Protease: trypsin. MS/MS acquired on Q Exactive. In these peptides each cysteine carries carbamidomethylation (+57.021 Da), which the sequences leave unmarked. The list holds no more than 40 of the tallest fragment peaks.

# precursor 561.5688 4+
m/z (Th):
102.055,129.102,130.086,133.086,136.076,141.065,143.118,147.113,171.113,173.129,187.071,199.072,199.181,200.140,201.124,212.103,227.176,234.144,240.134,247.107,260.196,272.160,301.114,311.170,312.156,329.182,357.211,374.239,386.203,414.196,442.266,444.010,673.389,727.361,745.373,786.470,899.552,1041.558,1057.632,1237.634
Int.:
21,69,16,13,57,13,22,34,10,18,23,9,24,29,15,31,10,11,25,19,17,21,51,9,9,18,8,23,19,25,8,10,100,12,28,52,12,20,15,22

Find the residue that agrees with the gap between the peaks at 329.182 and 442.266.
That is a gap of 113.084, so it matches leucine or isoleucine (L/I) (residue mass 113.084).

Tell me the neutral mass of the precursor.
It comes to 2242.246 Da, via (m/z − 1.00728) × 4.

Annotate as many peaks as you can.
y1+ +K (147.113), y2+ +I (260.196), y3+ +N (374.239), y6+ +LGE (673.389), y7+ +L (786.470), y8+ +I (899.552), y10+ +SA (1057.632), b2+ +AK (200.140), b3+ +E (329.182), b4+ +L (442.266), b7+ +SES (745.373), y1-H2O+ (129.102), y1-NH3+ (130.086), y3-NH3+ (357.211), b3-H2O+ (311.170), b3-NH3+ (312.156), b7-H2O+ (727.361), internal LG-CO (143.118), internal LG (171.113), internal LS-CO (173.129), internal GE (187.071), internal IL-CO (199.181), internal LS (201.124), internal IL (227.176), internal LGT (272.160), internal GEN (301.114), internal LGEN (414.196), imm. E (102.055)

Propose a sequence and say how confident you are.
1. AKELSESLGTAVSAILLGENIK [very high, 99%]

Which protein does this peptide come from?
Electron transfer flavoprotein subunit alpha (etfA, A0A0B7GWC8, Treponema phagedenis), residues 31 to 52.

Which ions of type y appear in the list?
y1, y2, y3, y6, y7, y8 and y10.

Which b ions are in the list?
b2, b3, b4 and b7.

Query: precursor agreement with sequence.
The calculated value is m/z 561.5678, and the resulting error is +1.8 ppm.